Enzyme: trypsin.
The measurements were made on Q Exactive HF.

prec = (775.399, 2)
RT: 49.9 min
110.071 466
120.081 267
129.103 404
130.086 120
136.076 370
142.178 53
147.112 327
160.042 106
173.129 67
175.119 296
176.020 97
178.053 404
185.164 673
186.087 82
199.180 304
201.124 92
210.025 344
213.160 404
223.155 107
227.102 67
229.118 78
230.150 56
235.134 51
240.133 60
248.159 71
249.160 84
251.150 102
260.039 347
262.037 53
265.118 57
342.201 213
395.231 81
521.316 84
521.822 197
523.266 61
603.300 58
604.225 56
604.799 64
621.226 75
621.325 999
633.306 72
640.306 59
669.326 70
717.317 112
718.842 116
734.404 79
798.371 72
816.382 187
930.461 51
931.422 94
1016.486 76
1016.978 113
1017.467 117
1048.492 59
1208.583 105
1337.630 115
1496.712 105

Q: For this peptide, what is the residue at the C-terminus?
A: Lysine [K].

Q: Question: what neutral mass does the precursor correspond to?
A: Neutral mass = 2 × (m/z − 1.00728) = 1548.783 Da.

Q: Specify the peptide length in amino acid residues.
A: Number of residues: 13.

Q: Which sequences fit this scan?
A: IVEYSSHIPEFTK (near certain)

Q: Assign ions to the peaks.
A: 621.33 = y5; 185.16 = a2; 110.07 = immonium H; 129.10 = y1-H2O; 213.16 = b2; 136.08 = immonium Y; 147.11 = y1; 120.08 = immonium F; 342.20 = b3; 816.38 = b7; 130.09 = y1-NH3; 1337.63 = y11; 223.16 = int(HI-CO); 1208.58 = y10; 251.15 = int(HI); 201.12 = int(VE-CO); 395.23 = y3; 734.40 = y6; 229.12 = int(VE); 798.37 = b7-H2O; 248.16 = y2; 669.33 = y11(2+); 227.10 = int(PE); 604.80 = y10(2+); 523.27 = y9(2+); 230.15 = y2-H2O

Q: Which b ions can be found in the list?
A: b2, b3 and b7.

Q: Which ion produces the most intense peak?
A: The peak at m/z 621.325 belongs to y5, i.e. the last 5 residues (PEFTK), charge 1+.

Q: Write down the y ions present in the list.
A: y1, y2, y3, y5, y6, y9, y10 and y11.